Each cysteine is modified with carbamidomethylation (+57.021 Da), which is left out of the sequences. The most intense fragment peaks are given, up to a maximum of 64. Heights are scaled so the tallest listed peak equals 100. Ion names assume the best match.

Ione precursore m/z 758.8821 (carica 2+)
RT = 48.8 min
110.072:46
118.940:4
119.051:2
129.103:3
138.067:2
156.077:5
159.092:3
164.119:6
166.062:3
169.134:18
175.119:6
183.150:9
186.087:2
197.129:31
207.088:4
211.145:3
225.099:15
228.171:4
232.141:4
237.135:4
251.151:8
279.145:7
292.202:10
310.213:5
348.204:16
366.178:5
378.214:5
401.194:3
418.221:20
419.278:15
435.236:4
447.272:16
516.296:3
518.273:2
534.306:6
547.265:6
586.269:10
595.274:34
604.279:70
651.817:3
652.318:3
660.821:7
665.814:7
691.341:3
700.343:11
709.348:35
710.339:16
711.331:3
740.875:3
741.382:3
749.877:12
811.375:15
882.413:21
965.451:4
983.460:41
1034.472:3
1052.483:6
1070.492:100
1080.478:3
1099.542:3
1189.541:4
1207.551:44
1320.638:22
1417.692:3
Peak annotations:
175.119: y1+ +R
232.141: y2+ +G
418.221: y3+ +W
547.265: y4+ +E
811.375: y6+ +TY
882.413: y7+ +A
983.460: y8+ +T
1070.492: y9+ +S
1207.551: y10+ +H
604.279: y10++
1320.638: y11+ +I
660.821: y11++
1417.692: y12+ +P
709.348: y12++
197.129: b2+ +VP
310.213: b3+ +I
447.272: b4+ +H
534.306: b5+ +S
1099.542: b10+
401.194: y3-NH3+
965.451: y8-H2O+
1052.483: y9-H2O+
1189.541: y10-H2O+
595.274: y10-H2O++
651.817: y11-H2O++
700.343: y12-H2O++
292.202: b3-H2O+
516.296: b5-H2O+
169.134: a2+
419.278: a4+
749.877: prec-H2O++
183.150: int. PI-CO
207.088: int. HS-H2O
211.145: int. PI
225.099: int. HS
251.151: int. IH
348.204: int. PIH
435.236: int. PIHS
110.072: immonium H
159.092: immonium W
652.318: y11-H2O++ M+1
Best candidate: VPIHSTATYEWGR [confident, 99%]
PTMs: none | Theoretical neutral mass: 1515.7470 Da | Precursor error: +1.7 ppm | Cleavages seen: 11 of 12

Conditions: The sample derives from Segatella baroniae B14. Experimental condition: strain: B14; material: cells; medium: M2-B. Peptides were generated by digestion with trypsin. Mass spectrometer: Q Exactive HF. Fragmentation method: HCD.